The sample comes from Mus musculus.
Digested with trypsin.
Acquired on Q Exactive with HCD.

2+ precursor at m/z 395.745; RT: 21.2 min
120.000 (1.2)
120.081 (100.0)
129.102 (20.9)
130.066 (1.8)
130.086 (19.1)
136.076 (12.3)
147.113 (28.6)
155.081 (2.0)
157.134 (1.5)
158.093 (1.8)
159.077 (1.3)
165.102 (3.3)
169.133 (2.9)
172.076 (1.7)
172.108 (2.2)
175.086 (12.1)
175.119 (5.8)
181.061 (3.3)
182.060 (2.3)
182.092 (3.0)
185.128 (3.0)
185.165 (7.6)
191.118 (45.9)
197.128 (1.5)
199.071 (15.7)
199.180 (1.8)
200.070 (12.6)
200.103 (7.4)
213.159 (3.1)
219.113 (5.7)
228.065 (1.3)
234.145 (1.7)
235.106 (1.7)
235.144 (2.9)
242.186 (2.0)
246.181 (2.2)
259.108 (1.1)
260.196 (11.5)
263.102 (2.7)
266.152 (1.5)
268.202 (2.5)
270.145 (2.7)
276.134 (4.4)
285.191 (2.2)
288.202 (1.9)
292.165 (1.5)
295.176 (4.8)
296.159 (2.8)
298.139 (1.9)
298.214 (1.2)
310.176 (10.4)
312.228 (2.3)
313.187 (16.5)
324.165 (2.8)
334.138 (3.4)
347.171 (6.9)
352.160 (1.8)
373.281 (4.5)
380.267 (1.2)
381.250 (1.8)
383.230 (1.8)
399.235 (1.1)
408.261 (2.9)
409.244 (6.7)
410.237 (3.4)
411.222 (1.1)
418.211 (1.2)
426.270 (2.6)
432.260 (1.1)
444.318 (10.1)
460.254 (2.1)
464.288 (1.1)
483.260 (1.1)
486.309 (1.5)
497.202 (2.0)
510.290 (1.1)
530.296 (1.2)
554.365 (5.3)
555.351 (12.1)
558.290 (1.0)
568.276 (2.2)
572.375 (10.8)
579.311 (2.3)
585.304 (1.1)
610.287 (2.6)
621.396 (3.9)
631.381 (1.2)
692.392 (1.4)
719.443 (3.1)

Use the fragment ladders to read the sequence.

Charge 2+ and m/z 395.745 put the neutral mass of the precursor at 789.475 Da.

y series, read from the C-terminus, starting from water plus a proton (19.018):
y1 147.113: +128.095 = K
y2 260.196: +113.083 = L/I
y3 373.281: +113.085 = L/I
y4 444.318: +71.037 = A
y5 572.375: +128.057 = Q
y6 719.443: +147.068 = F
From the last y ion to the intact peptide (MH+): 71.04 = A

Stepping through the b ions from the N-terminus, beginning from a proton (1.007):
b2 219.113: +218.106 = a gap that may be A + F (this step gives no order)
b3 347.171: +128.058 = Q
b4 418.211: +71.040 = A
Spacing between the final b ion and MH+ minus water: 354.26 = an unread stretch

Matched to AFQALIK, 789.475 Da calc. The ladders do not distinguish L from I.

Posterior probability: 99%
Annotation:
  120.081 immonium F
  129.102 y1-H2O
  130.086 y1-NH3
  147.113 y1
  157.134 int(AL-CO)
  172.108 int(QA-CO)
  185.128 int(AL)
  191.118 a2
  200.103 int(QA)
  219.113 b2
  242.186 y2-H2O
  260.196 y2
  276.134 int(FQ)
  298.214 int(ALI)
  313.187 int(QAL)
  347.171 b3
  373.281 y3
  418.211 b4
  426.270 int(QALI)
  444.318 y4
  460.254 int(FQAL)
  555.351 y5-NH3
  572.375 y5
  719.443 y6